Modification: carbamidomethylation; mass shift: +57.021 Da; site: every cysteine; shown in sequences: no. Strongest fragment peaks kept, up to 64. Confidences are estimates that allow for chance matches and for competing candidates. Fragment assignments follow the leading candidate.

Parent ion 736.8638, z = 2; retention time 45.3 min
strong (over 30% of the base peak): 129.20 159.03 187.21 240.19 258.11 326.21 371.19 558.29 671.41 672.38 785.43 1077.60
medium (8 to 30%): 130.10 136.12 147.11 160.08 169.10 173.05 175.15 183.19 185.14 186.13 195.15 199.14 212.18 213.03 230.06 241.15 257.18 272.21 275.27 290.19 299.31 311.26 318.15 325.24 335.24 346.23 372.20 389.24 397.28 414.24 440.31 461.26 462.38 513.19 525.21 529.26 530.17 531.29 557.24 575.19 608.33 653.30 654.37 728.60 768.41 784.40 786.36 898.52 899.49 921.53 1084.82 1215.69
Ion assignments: 159.03: immonium W, 671.41: y6, 258.11: b2, 785.43: y7, 672.38: y6 iso1, 240.19: b2-H2O, 558.29: b4-NH3, 371.19: b3-H2O, 129.20: y1-H2O, 461.26: y4, 389.24: b3, 346.23: y3, 898.52: y8, 230.06: a2, 786.36: y7 iso1, 147.11: y1, 557.24: b4-H2O, 784.40: b6-H2O, 257.18: y2-H2O, 654.37: y6-NH3, 275.27: y2, 768.41: y7-NH3, 462.38: y4 iso1, 608.33: y10 2+, 1215.69: y10, 575.19: b4
What it could be:
1. QEMWINPLDAQK [99%]
Calculated monoisotopic mass: 1471.7129 Da
Taxon: Escherichia coli
Neutral mass: 1471.713 Da

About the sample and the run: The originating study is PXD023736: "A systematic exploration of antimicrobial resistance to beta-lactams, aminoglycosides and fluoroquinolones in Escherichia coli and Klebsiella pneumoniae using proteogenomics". The sample was taken from Escherichia coli. Conditions of this sample: material: cell pellet; medium: Mueller-Hinton II broth; time: overnight culture. Digestion was done with trypsin. Instrument and fragmentation method: Orbitrap Fusion Lumos, HCD. Fragment m/z values are accurate only to about 0.5.